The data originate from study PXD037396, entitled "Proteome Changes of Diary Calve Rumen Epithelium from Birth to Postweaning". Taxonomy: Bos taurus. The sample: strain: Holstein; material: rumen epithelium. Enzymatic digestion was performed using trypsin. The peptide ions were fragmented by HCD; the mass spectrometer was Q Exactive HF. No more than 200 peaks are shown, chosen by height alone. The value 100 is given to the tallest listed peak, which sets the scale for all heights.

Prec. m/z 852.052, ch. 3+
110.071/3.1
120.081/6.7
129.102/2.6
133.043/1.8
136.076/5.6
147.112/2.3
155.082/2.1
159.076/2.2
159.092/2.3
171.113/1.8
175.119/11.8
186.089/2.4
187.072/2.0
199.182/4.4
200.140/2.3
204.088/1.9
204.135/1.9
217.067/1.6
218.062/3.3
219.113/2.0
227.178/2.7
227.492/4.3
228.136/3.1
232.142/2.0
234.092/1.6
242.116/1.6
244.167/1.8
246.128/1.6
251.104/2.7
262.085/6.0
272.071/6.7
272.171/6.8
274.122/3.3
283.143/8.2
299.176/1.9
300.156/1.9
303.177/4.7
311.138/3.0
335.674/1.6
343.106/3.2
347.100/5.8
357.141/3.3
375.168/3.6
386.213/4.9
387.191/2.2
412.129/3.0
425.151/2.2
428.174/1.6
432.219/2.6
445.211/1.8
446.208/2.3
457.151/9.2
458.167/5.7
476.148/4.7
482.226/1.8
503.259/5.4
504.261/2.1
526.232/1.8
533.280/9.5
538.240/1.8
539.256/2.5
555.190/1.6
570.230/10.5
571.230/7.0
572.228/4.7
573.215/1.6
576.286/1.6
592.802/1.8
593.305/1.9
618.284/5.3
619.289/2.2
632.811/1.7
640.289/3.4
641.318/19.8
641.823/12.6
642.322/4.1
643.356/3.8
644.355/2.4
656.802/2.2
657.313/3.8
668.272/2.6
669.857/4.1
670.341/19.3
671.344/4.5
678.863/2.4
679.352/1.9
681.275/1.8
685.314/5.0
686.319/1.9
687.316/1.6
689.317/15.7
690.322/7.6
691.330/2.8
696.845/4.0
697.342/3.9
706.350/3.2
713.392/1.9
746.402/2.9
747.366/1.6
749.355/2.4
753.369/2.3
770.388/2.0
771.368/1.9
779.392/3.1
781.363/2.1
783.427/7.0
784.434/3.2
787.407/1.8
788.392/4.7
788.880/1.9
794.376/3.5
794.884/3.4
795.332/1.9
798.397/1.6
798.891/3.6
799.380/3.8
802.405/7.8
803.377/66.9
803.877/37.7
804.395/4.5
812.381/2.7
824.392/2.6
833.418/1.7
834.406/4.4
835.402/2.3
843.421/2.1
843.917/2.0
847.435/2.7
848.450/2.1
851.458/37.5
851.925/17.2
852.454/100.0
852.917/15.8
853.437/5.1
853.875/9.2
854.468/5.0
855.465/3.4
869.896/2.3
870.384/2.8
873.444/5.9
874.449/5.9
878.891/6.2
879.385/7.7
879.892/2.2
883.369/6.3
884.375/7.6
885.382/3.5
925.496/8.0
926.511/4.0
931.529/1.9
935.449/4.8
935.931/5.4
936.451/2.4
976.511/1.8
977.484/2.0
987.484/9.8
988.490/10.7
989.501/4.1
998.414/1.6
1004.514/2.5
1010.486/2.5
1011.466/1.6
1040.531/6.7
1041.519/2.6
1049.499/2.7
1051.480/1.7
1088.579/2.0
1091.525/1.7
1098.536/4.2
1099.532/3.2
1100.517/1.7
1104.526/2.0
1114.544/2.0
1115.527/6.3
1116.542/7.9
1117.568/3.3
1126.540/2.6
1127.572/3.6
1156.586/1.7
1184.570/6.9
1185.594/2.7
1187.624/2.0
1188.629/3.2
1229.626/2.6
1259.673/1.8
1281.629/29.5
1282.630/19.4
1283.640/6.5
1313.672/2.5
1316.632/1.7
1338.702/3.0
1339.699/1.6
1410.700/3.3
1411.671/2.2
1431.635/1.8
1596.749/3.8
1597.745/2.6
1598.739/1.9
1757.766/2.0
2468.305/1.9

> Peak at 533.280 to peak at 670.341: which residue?
A residue mass of 137.059, that of histidine (H), matches the observed gap of 137.061.

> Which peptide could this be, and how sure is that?
1) FYM(+15.99)NLLC(+57.02)GEEPGSDAALHFNPR (0.99)

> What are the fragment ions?
y1 at 175.119; y2 at 272.171; y3 at 386.213; y4 at 533.280; y5 at 670.341; y5++ at 335.674; y6 at 783.427; y7 at 854.468; y8 at 925.496; y9 at 1040.531; y10 at 1127.572; y11 at 1184.570; y11++ at 592.802; y12 at 1281.629; y12++ at 641.318; y13 at 1410.700; y15 at 1596.749; y16++ at 878.891; y17++ at 935.449; b2 at 311.138; b3 at 458.167; b5 at 685.314; b6 at 798.397; y12-NH3++ at 632.811; y13-H2O++ at 696.845; y16-H2O++ at 869.896; y16-NH3++ at 870.384; b4-NH3 at 555.190; b5-NH3 at 668.272; b6-NH3 at 781.363; b8-NH3 at 998.414; a2 at 283.143; a6 at 770.388; C(+57.02)GE internal at 347.100; PGSD internal at 357.141; M(+15.99)NL internal at 375.168; YM(+15.99)N internal at 425.151; PGSDA internal at 428.174; C(+57.02)GEE internal at 476.148; imm(H) at 110.071; imm(F) at 120.081; imm(C(cam)) at 133.043; imm(Y) at 136.076; y11++ 13C at 593.305; y12++ 13C at 641.823; y12++ 13C2 at 642.322; y5 13C at 671.344; b5 13C at 686.319; y13-H2O++ 13C at 697.342; y6 13C at 784.434; y7 13C at 855.465; y16++ 13C at 879.385; y16++ 13C2 at 879.892; y12 13C at 1282.630; y12 13C2 at 1283.640; y15 13C at 1597.745; y15 13C2 at 1598.739

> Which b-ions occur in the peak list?
b2, b3, b5 and b6.

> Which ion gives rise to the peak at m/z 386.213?
That peak, m/z 386.213, is y3: the last 3 residues (NPR), charge 1+.